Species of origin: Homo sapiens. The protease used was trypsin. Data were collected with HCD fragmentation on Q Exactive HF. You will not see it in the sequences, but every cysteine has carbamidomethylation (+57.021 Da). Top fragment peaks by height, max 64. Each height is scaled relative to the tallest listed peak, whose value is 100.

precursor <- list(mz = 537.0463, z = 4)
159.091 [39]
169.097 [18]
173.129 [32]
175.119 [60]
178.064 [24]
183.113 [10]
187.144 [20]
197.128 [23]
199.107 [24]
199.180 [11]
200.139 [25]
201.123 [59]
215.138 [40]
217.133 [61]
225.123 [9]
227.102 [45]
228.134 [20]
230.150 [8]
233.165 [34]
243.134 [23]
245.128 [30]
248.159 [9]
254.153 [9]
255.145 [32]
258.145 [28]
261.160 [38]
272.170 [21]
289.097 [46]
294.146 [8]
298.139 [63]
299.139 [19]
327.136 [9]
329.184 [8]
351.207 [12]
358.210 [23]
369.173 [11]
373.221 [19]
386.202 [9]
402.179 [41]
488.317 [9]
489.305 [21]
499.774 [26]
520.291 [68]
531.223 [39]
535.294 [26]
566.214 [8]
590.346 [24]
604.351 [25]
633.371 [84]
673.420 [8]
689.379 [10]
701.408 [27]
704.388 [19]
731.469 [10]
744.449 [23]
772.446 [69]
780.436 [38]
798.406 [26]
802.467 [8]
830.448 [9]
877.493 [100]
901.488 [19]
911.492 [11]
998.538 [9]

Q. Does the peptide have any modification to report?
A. None to report.

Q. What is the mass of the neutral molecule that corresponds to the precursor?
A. Mass (neutral) 2144.156 Da, computed as (m/z − 1.00728) × 4.

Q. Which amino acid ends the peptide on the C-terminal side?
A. It is arginine (R).

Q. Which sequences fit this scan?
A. APPRPGPVPEAAQPFLFTPR (confident)

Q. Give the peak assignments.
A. b2 (169.097) | y1 (175.119) | y2-NH3 (255.145) | y2 (272.170) | int(PEA) (298.139) | int(PFL) (358.210) | int(PEAA) (369.173) | y3 (373.221) | b10(2+) (499.774) | y4 (520.291) | b11(2+) (535.294) | y5 (633.371) | a8 (744.449) | b8 (772.446) | y6 (780.436) | y7 (877.493) | b10 (998.538)
Another precursor seems to contribute: CQLEINFNTLQTK, 3+, precursor 536.94. Ions: y2 (248.159) | b2 (289.097) | b3 (402.179) | y4 (489.305) | b4 (531.223) | y5 (590.346) | y6 (704.388)